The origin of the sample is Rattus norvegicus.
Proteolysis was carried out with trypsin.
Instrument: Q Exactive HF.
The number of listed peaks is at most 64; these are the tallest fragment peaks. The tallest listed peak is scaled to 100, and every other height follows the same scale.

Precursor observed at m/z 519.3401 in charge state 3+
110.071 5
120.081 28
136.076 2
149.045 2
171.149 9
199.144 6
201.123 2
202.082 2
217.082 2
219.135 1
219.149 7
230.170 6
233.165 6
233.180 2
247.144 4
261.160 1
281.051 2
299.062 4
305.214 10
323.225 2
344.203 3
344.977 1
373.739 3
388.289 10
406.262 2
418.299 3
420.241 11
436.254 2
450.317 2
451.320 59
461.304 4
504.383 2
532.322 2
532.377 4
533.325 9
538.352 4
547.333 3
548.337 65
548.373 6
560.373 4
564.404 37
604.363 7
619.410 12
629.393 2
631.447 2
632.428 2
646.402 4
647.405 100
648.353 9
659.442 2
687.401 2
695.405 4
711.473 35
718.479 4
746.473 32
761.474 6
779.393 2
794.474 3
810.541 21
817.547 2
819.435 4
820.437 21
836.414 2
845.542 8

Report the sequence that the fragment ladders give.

Precursor: m/z 519.3401; charge: 3+; neutral mass: 1554.998 Da.

Stepping through the y ions from the C-terminus, beginning from water plus a proton (19.018):
y1 451.320: +432.302 = K(+304.21)
y2 564.404: +113.084 = L/I
y3 711.473: +147.069 = F
y4 810.541: +99.068 = V
MH+ - last y ion: 745.46 = residues left unassigned

The b series is read from the N-terminus and starts from a proton (1.007):
b2 548.337: +547.330 = a gap (could be D + K(+304.21), in either order)
b3 647.405: +99.068 = V
b4 746.473: +99.068 = V
b5 845.542: +99.069 = V
MH+ - H2O - last b ion: 692.45 = residues left unassigned

Result: [gap 547.330]VVVFLK[+304.2071], incomplete where a mass is shown. L is written for L/I.

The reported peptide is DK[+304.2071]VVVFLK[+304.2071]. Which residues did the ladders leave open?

- DK[+304.2071]: calculated 547.329, observed 547.330
Its calculated mass is 1554.999 Da, and the precursor gives 1554.998.

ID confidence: 99%
Labelled peaks: imm F = 120.08; int(VV-CO) = 171.15; int(VV) = 199.14; int(VF-CO) = 219.15; int(FL-CO) = 233.17; int(VF) = 247.14; int(FL) = 261.16; tag ion = 305.21; b4²⁺ = 373.74; y1 = 451.32; int(K[+304.2071]V-CO) = 504.38; int(K[+304.2071]V) = 532.38; b2 = 548.34; y2 = 564.40; a3 = 619.41; b3-H2O = 629.39; int(K[+304.2071]VV) = 631.45; b3 = 647.41; y3 = 711.47; a4 = 718.48; b4 = 746.47; y4 = 810.54; a5 = 817.55; b5 = 845.54